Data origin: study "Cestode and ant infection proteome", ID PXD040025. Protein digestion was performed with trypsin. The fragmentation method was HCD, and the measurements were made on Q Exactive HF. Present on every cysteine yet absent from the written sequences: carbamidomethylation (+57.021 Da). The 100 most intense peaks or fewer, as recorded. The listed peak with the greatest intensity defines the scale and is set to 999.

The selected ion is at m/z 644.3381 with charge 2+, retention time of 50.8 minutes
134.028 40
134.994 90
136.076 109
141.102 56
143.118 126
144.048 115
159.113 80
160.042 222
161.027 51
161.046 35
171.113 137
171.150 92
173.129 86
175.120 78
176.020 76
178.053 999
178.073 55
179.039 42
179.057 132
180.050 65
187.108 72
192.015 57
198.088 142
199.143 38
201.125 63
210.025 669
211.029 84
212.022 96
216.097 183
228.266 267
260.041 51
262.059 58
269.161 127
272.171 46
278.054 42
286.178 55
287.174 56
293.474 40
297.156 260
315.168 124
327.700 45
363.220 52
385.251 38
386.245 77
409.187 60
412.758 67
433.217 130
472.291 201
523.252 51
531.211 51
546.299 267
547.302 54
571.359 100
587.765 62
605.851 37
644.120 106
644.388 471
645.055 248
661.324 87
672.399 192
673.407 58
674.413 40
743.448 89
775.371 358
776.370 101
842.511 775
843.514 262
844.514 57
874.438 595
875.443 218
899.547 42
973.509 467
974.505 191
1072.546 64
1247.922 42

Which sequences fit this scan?
GASVVVNDLGSNR (prob. 0.99)

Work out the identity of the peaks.
175.12 (y1); 198.09 (b3-H2O); 216.10 (b3); 286.18 (int(SVV)); 287.17 (a4); 297.16 (b4-H2O); 315.17 (b4); 433.22 (y4); 546.30 (y5); 547.30 (y5 isotope); 661.32 (y6); 775.37 (y7); 776.37 (y7 isotope); 874.44 (y8); 875.44 (y8 isotope); 973.51 (y9); 974.51 (y9 isotope)

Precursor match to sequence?
The theoretical m/z is 644.3362, which gives an error of +2.9 ppm.

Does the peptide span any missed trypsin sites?
No missed sites.